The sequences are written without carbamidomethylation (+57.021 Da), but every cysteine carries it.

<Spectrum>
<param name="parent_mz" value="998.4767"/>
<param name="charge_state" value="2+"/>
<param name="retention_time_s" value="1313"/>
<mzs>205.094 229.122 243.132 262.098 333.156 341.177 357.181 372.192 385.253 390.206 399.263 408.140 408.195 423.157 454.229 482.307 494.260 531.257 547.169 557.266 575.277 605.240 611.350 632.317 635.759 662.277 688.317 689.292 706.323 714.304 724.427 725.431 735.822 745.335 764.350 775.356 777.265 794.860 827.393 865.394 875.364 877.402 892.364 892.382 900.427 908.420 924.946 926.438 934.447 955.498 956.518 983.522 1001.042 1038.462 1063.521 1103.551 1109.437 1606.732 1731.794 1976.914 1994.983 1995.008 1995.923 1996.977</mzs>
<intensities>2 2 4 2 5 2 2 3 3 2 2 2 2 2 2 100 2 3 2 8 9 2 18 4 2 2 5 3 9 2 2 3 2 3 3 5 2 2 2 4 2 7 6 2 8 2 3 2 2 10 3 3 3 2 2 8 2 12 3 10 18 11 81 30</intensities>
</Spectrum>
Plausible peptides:
  ELFGQMGEGCYLEPPLR, 90%
Modified residues: only the fixed ones | Theoretical neutral mass: 1994.9230 Da | Mass error: +7.9 ppm | Cleavages seen: 11 of 16 | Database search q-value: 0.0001 | Measured neutral mass: 1994.939 Da | Order not shown by the fragments: E1-L2, G7-E8, G9-C10, P15-R17
Ion assignments: y3 (385.253); y4 (482.307); y5 (611.350); y6 (724.427); y13^2 (775.356); y14 (1606.732); y15^2 (877.402); b2 (243.132); b3 (390.206); b5 (575.277); b6 (706.323); b8 (892.382); b10 (1109.437); y14-H2O^2 (794.860); y16-H2O^2 (924.946); b3-H2O (372.192); b5-H2O (557.266); b6-H2O (688.317); b6-NH3 (689.292); b7-H2O (745.335); b8-NH3 (875.364); precursor (1995.923); int. FGQ (333.156)

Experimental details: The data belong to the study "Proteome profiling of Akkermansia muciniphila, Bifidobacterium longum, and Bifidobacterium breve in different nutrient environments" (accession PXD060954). Derived from Akkermansia muciniphila ATCC BAA-835. Experimental condition: strain: ATCC BAA-835; treatment: monoculture; medium: BHI base medium; material: cell pellet; time: 24 h. Cleavage enzyme: trypsin. Spectra were acquired on timsTOF Pro.